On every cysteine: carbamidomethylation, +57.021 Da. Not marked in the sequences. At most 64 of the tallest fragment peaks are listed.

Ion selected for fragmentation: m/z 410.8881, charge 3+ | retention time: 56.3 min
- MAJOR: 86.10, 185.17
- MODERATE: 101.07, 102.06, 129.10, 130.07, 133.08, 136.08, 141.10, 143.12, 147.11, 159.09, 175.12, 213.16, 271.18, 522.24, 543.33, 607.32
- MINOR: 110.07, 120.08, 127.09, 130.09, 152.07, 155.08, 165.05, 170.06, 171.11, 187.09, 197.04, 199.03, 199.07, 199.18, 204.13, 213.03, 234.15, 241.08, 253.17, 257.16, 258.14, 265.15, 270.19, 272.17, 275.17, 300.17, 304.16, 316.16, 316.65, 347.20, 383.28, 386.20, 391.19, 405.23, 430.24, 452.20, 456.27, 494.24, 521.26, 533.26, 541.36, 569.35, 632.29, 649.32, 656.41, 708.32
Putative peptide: IRLWEEEQK, 50%; or IRIWEEEQK, 50%
I/L variants: identical fragment masses.
Precursor neutral mass: 1229.642 Da
Fragment ions for the leading candidate: 86.10 imm(L/I); 129.10 y1-H2O; 159.09 imm(W); 147.11 y1; 101.07 imm(Q); 102.06 imm(E); 253.17 b2-NH3; 130.09 y1-NH3; 270.19 b2; 127.09 b2-NH3^2+; 258.14 y2-NH3; 569.35 b4; 275.17 y2; 257.16 y2-H2O; 386.20 y3-H2O; 541.36 a4; 533.26 y4; 383.28 b3; 456.27 internal RLW

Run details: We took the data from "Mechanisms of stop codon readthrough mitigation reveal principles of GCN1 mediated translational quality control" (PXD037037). Species listed for the study: Caenorhabditis elegans and Homo sapiens. Protease used: trypsin. Instrument: Q Exactive HF; fragmentation: HCD.